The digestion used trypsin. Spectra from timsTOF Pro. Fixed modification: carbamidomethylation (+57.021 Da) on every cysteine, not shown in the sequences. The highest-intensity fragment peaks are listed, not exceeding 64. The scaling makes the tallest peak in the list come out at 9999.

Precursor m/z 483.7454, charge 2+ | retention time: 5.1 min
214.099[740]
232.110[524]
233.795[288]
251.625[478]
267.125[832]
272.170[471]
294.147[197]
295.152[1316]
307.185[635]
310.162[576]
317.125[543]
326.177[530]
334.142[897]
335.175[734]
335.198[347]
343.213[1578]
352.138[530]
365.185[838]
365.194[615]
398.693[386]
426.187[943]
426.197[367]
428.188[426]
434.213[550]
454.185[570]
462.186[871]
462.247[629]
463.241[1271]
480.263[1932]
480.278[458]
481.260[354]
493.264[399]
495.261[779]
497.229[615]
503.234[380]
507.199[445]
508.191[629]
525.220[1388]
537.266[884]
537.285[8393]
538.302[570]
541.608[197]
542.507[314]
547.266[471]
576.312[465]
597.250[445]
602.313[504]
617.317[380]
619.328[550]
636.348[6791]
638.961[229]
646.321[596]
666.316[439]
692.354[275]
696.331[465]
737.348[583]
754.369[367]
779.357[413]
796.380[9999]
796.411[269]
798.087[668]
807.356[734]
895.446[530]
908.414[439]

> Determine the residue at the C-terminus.
Residue: arginine (R).

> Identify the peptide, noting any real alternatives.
{"AVCVGHAPR": 0.99}

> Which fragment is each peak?
- y2, 272.170
- y4, 480.263
- y5, 537.285
- y6, 636.348
- y7, 796.380
- y7^2+, 398.693
- y8, 895.446
- y3-NH3, 326.177
- y4-NH3, 463.241
- y6-NH3, 619.328
- y6-NH3^2+, 310.162
- y7-NH3, 779.357
- CVG internal, 317.125
- CVGH internal, 454.185

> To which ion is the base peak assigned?
The peak at m/z 796.380 is y7: the last 7 residues (CVGHAPR), charge 1+.

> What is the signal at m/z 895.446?
Identity of m/z 895.446: y8 - the last 8 residues (VCVGHAPR), charge 1+.